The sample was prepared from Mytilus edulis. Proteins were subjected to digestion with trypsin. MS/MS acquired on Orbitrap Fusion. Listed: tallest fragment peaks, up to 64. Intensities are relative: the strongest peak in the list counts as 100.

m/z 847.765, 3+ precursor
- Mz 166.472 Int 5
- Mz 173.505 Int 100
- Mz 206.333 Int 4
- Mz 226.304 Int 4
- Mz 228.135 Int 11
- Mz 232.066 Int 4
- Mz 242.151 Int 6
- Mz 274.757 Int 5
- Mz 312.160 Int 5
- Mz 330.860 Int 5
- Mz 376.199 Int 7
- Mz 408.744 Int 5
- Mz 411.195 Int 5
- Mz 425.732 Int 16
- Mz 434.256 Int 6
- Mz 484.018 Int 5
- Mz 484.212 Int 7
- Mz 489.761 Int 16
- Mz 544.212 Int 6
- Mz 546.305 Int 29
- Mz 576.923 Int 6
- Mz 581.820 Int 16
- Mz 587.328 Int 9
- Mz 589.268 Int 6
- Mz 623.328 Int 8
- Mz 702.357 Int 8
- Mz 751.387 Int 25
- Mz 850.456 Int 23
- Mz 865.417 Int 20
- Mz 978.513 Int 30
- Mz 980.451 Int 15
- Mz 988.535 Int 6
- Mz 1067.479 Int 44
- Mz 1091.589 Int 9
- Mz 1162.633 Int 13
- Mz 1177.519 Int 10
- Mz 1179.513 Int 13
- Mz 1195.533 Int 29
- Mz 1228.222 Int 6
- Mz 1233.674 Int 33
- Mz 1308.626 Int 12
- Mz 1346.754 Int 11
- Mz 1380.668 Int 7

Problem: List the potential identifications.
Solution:
  [Gln->pyro-Glu]-QRQNLQVQLAAIQSDYDNLNAR 99%

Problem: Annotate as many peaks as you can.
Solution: 587.328 -> y5; 702.357 -> y6; 865.417 -> y7; 980.451 -> y8; 1067.479 -> y9; 1195.533 -> y10; 1308.626 -> y11; 623.328 -> b5; 751.387 -> b6; 376.199 -> b6 2+; 850.456 -> b7; 425.732 -> b7 2+; 978.513 -> b8; 489.761 -> b8 2+; 1091.589 -> b9; 546.305 -> b9 2+; 1162.633 -> b10; 581.820 -> b10 2+; 1233.674 -> b11; 1346.754 -> b12; 1177.519 -> y10-H2O; 589.268 -> y10-H2O 2+; 228.135 -> int NL; 242.151 -> int LQ